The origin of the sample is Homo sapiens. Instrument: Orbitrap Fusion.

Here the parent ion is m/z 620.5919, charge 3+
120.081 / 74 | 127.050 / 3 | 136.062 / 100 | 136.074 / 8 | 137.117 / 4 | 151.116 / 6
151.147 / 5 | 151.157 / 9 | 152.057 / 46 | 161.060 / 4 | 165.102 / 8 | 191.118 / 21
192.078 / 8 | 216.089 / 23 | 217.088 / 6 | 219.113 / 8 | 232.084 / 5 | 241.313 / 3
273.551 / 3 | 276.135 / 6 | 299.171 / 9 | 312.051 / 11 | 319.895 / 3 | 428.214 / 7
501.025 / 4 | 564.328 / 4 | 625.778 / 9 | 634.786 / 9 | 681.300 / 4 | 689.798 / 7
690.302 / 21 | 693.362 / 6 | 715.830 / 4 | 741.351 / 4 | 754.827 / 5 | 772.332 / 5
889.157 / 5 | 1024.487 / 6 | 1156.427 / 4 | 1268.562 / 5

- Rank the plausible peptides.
  FAFQEDDS[+79.9663]FEK[+8.0142]ENR[+10.0083]
Conf.: 0.99
Close rivals: none found

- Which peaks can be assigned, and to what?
  - 120.081: imm. F
- 191.118: a2
- 219.113: b2
- 299.171: y2
- 428.214: y3
- 564.328: y4
- 634.786: y10-H3PO4++
- 693.362: y5
- 1024.487: y8-H3PO4
- 1268.562: y10-H3PO4

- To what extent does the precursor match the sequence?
  theoretical_mz=620.5916; error=+0.5 ppm.

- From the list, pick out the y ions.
  y2, y3, y4 and y5.